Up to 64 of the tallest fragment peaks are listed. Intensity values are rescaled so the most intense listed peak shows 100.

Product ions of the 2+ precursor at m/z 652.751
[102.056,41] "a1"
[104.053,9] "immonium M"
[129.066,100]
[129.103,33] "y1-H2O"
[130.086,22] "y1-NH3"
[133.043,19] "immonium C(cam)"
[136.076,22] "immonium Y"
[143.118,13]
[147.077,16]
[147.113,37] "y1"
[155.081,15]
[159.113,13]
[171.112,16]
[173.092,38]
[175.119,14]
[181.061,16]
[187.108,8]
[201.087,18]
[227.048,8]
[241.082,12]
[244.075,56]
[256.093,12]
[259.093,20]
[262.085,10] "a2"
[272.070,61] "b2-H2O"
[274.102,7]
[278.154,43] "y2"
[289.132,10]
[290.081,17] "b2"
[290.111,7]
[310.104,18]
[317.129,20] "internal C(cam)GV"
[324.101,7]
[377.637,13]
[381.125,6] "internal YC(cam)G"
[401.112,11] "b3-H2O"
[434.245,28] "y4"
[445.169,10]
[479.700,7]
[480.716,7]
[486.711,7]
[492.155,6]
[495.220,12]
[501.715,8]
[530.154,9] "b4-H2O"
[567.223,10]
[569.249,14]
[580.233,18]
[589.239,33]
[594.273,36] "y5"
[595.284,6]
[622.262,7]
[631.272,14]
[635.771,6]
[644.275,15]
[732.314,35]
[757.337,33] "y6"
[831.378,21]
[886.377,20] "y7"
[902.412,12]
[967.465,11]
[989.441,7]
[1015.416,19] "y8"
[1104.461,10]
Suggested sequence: EC(cam)EEYC(cam)GVMK
Estimated confidence: 0.99
Chemical formula: C52H81N13O20S3
Calculated mass: 1303.4883 Da
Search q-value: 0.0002
Neutral mass: 1303.487 Da
Stretches of unproven order: E1-C2, G7-V8

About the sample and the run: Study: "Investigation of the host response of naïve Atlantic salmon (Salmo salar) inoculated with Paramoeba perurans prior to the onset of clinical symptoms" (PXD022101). The sample was sourced from Salmo salar. Sample details: material: blood serum. Peptides were produced with trypsin as the protease. Mass spectrometer: Q Exactive. Fragmentation method: HCD.